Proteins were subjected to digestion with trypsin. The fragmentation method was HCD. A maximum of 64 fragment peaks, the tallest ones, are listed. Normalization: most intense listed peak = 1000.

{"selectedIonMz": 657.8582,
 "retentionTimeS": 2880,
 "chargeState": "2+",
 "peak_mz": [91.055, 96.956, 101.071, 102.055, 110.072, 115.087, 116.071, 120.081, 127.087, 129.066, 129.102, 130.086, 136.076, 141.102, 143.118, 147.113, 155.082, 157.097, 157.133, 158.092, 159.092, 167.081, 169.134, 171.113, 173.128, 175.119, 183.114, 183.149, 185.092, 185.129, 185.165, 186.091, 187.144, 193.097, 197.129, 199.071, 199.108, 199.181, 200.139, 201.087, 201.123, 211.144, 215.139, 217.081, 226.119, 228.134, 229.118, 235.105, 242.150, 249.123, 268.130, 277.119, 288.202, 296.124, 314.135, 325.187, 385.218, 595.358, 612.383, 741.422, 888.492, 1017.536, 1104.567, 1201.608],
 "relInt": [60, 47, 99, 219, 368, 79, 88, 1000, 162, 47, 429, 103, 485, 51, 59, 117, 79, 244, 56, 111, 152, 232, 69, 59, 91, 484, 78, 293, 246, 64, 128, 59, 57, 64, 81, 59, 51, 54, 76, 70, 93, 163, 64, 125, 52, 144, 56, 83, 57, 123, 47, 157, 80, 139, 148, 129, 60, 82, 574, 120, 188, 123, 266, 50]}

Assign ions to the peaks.
| m/z | ion |
|---|---|
| 175.119 | y(1) +R |
| 288.202 | y(2) +L |
| 612.383 | y(5) +PIN |
| 741.422 | y(6) +E |
| 888.492 | y(7) +F |
| 1017.536 | y(8) +E |
| 1104.567 | y(9) +S |
| 211.144 | b(2) +LP |
| 158.092 | y(1)-NH3 |
| 385.218 | y(3)-NH3 |
| 595.358 | y(5)-NH3 |
| 183.149 | a(2) |
| 296.124 | int. PSE-H2O |
| 314.135 | int. PSE |
| 325.187 | int. PIN |
| 102.055 | immonium E |
| 120.081 | immonium F |

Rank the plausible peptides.
* LPSEFEPINLR (almost certain)

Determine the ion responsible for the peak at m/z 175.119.
m/z 175.119 = y(1); the last residue (R), charge 1+.

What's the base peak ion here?
The ion at m/z 120.081 is immonium F, corresponding to the immonium ion of phenylalanine.

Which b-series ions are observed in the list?
b2.

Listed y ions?
y1, y2, y5, y6, y7, y8 and y9.